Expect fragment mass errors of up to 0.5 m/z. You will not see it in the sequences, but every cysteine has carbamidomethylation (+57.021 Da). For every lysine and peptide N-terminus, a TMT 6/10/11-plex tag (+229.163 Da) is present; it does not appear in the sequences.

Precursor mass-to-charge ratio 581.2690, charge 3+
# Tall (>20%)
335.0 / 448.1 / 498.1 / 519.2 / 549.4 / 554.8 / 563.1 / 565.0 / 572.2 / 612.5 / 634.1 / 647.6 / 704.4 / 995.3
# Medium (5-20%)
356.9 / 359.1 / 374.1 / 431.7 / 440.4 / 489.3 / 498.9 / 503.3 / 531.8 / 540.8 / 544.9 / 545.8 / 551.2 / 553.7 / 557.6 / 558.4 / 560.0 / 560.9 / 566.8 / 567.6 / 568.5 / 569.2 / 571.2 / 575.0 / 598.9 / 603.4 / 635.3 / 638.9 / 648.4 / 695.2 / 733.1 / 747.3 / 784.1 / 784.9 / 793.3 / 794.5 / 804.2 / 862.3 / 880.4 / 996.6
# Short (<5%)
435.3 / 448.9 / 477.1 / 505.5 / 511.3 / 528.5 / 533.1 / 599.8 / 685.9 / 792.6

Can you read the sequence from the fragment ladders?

Precursor at m/z 581.2690 and 3+, hence neutral mass 1740.785 Da.

The y ions, taken from the C-terminus, build up from water plus a proton (19.018):
y2 335.0: +316.0 = a gap (could be C(+57.02) + R, in either order)
y3 448.1: +113.1 = L/I
y4 519.2: +71.1 = A
y5 634.1: +114.9 = D
y6 747.3: +113.2 = L/I
y7 862.3: +115.0 = D
From the final y ion to the full peptide (MH+): 879.5 = a gap of unknown composition

Series: b; read from: N-terminus; start: a proton (1.007):
b 503.3: +502.3 = a gap (could be C(+57.02) + L/I, or S + W, after taking off the terminal +229.16, in either order)
b 733.1: +229.8 = a gap (could be D + D, or E + T, or M + V, in either order)
b 995.3: +262.2 = a gap (could be D + F, or D + M(+15.99), or M + M, or V + Y, in either order)

Across the two ladders, b 733.1 to the complement of y 862.3: 147.4 = tentatively F, or M(+15.99)

Reading, N- to C-terminus: (502.3 Da)(229.8 Da)(147.4 Da)DLDAL(316.0 Da) (unresolved stretches are given as masses). Leu and Ile weigh the same, so both are written L.

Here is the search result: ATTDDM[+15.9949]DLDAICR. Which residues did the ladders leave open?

[+229.1629]-ATT weighs 502.295, for the gap of 502.3.
DD weighs 230.054, for the gap of 229.8.
M[+15.9949] weighs 147.035, for the gap of 147.4.
C[+57.0215]R weighs 316.132, for the gap of 316.0.
Total: 1740.786 Da calculated, 1740.785 Da from the precursor.

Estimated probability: 99%
Interpreted peaks:
335.0 → y2
440.4 → b6^2
448.1 → y3
448.9 → y3+i
489.3 → b7-H2O^2
498.1 → b7^2
503.3 → b3
519.2 → y4
554.8 → b8^2
563.1 → y9^2
603.4 → b9-H2O^2
612.5 → b9^2
634.1 → y5
635.3 → y5+i
647.6 → b10^2
695.2 → b11-H2O^2
704.4 → b11^2
733.1 → b5
747.3 → y6
862.3 → y7
995.3 → b7